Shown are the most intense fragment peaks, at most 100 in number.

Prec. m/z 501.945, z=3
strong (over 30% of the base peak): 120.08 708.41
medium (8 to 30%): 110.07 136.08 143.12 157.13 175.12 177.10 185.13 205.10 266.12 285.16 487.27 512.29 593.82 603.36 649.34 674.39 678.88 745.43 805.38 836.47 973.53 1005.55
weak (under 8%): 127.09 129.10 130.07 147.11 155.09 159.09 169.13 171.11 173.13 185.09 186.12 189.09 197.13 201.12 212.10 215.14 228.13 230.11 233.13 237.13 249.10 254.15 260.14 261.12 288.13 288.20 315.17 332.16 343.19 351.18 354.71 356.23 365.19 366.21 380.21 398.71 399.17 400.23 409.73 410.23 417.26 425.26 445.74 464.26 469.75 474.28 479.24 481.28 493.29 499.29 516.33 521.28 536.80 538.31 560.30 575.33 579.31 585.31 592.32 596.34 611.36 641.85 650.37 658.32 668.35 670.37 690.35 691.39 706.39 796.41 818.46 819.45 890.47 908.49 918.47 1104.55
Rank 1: FGLNVHQPVSHLR
How sure: almost certain
Mods: none | Chemical formula: C68H106N22O17 | Calculated mass: 1502.8106 Da | Matched intensity: 56% | Bonds covered: 12 of 12 | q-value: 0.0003 | Species: Phaffia rhodozyma
Peaks accounted for: 110.07 (imm. H) | 120.08 (imm. F) | 143.12 (int GL-CO) | 169.13 (int PV-CO) | 171.11 (int GL) | 175.12 (y1) | 177.10 (a2) | 197.13 (int PV) | 205.10 (b2) | 228.13 (int LN) | 237.13 (int VH) | 266.12 (int HQ) | 285.16 (int GLN) | 288.20 (y2) | 351.18 (int NVH) | 354.71 (y6 2+) | 365.19 (int VHQ) | 398.71 (b7 2+) | 409.73 (y7-H2O 2+) | 410.23 (y7-NH3 2+) | 425.26 (y3) | 464.26 (int LNVH) | 479.24 (int NVHQ) | 487.27 (y8 2+) | 512.29 (y4) | 536.80 (y9 2+) | 585.31 (y10-NH3 2+) | 593.82 (y10 2+) | 611.36 (y5) | 641.85 (y11-NH3 2+) | 650.37 (y11 2+) | 668.35 (b6) | 670.37 (y12-NH3 2+) | 678.88 (y12 2+) | 691.39 (y6-NH3) | 708.41 (y6) | 796.41 (b7) | 818.46 (y7-H2O) | 819.45 (y7-NH3) | 836.47 (y7) | 973.53 (y8)

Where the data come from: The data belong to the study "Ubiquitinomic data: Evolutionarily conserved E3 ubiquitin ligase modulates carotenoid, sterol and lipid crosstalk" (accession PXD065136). Taxon: Phaffia rhodozyma. Sample details: strain: CBS 6938; material: cells; time: 12 h culture; extract: K-ε-GG ubiquitin remnant peptide enrichment. Digested with trypsin. MS2 spectra: HCD, acquired on Q Exactive HF-X.